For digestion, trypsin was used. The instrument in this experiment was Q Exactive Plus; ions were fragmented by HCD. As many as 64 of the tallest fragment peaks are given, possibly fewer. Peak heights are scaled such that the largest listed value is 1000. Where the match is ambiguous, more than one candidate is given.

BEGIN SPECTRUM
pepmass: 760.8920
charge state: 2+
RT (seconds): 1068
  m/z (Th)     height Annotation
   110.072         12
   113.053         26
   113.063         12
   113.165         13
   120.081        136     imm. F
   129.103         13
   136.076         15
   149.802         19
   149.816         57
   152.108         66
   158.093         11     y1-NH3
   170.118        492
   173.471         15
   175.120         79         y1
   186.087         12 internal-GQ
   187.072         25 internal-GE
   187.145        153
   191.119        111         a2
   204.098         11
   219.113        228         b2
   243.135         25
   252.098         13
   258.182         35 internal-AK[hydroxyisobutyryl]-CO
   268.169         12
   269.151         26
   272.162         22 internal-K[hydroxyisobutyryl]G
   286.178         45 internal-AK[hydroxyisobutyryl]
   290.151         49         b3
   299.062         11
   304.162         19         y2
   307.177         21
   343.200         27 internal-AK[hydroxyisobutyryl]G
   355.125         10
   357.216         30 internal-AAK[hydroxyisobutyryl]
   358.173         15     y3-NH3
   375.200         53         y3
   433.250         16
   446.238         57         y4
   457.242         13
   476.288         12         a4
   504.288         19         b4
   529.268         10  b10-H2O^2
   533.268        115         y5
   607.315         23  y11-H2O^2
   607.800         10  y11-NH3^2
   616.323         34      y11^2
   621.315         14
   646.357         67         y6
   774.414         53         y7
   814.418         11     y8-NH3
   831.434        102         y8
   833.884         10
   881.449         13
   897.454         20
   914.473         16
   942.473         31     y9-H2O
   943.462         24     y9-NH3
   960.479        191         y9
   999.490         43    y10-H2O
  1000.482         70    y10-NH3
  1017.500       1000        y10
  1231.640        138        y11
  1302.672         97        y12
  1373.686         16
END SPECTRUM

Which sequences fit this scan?
1) FAAK[hydroxyisobutyryl]GEGQLSAAER, 0.90

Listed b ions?
b2, b3 and b4.